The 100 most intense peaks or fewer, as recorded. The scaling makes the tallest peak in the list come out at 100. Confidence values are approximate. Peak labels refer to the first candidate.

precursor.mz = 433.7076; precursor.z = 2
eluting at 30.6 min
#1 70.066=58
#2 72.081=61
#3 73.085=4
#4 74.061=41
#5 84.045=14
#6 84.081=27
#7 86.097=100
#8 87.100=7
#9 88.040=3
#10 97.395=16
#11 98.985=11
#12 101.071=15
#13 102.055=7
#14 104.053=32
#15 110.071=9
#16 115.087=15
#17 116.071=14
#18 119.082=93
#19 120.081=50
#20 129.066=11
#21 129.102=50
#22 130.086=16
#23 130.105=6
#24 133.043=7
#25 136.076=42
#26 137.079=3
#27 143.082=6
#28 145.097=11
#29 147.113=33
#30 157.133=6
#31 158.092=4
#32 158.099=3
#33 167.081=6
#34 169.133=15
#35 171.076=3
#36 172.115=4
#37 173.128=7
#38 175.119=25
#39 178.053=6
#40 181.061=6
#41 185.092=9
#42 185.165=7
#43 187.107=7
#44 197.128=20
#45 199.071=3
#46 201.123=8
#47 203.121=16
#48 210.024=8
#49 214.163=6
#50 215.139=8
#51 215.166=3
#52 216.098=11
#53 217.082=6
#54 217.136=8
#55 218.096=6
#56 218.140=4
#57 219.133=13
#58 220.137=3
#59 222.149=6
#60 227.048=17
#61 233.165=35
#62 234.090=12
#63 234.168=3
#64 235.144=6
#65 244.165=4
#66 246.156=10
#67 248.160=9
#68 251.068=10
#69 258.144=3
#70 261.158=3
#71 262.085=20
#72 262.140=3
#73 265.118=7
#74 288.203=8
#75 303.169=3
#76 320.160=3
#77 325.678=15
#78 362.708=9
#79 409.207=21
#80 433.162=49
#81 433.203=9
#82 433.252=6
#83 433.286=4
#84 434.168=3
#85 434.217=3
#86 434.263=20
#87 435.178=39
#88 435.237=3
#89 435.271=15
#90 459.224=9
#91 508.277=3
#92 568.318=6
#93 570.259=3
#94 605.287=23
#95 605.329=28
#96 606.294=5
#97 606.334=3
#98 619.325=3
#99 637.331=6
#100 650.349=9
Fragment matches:
m/z 147.113: y1+ +K
m/z 262.140: y2+ +D
m/z 409.207: y3+ +F
m/z 508.277: y4+ +V
m/z 605.329: y5+ +P
m/z 303.169: y5++
m/z 262.085: b2+ +TC(+57.02)
m/z 129.102: y1-H2O+
m/z 130.086: y1-NH3+
m/z 74.061: a1+
m/z 234.090: a2+
m/z 459.224: int. PVFD
m/z 70.066: imm P
m/z 72.081: imm V
m/z 84.081: imm K-NH3
m/z 88.040: imm D
m/z 120.081: imm F
m/z 133.043: imm C(cam)
m/z 73.085: imm V isotope
m/z 130.105: y1-H2O+ isotope
m/z 606.334: y5+ isotope
Matches:
1. TC(+57.02)PVFDK: 85%
2. other: 15%
PTMs: carbamidomethylation on C2
Molecular formula: C38H59N9O12S
Error: +0.3 ppm
Share of listed intensity explained: 32%
Bonds covered: 5 of 6
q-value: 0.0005
Residues the ladder does not order: T1-C2

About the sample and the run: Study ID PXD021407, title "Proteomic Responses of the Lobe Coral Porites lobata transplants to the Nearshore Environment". The biological source of the sample is Porites lobata. Peptides were generated by digestion with trypsin. Measured on Q Exactive (HCD).